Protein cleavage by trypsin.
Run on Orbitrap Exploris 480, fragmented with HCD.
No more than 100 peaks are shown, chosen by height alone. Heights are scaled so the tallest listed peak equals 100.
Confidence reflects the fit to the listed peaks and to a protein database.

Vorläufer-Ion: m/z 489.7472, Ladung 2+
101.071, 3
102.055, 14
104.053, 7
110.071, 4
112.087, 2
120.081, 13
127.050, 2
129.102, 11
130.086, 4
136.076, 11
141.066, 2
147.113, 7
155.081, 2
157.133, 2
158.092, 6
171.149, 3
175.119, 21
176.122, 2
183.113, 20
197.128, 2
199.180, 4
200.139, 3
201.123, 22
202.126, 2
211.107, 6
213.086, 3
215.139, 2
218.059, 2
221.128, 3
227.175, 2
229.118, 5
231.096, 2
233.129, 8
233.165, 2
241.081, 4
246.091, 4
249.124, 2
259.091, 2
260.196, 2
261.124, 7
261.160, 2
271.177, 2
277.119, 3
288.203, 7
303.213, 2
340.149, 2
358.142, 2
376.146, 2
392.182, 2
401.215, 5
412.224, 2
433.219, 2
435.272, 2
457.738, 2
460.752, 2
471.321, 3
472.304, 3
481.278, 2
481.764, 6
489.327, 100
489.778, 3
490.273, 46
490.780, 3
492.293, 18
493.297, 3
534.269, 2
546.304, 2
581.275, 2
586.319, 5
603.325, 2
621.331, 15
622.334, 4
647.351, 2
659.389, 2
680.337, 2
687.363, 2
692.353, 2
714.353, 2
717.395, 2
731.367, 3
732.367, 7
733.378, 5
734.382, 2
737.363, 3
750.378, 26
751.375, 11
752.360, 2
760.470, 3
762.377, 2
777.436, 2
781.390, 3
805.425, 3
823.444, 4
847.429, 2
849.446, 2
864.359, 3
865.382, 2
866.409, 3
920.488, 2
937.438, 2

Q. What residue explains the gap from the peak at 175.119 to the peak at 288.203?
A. Difference 113.084, in line with leucine or isoleucine (L/I) (residue mass 113.084).

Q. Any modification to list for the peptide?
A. No reportable modification.

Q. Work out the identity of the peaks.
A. 175.119 (y1), 288.203 (y2), 435.272 (y3), 492.293 (y4), 621.331 (y5), 750.378 (y6), 849.446 (y7), 229.118 (b2), 158.092 (y1-NH3), 271.177 (y2-NH3), 603.325 (y5-H2O), 732.367 (y6-H2O), 211.107 (b2-H2O), 340.149 (b3-H2O), 102.055 (a1), 201.123 (a2), 231.096 (internal EE-CO), 233.165 (internal FI-CO), 241.081 (internal EE-H2O), 259.091 (internal EE), 261.160 (internal FI), 112.087 (immonium R-NH3), 120.081 (immonium F), 176.122 (y1 isotope), 202.126 (a2 isotope), 493.297 (y4 isotope), 622.334 (y5 isotope), 751.375 (y6 isotope)

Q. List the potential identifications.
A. EVEEGFIR
How sure: 99%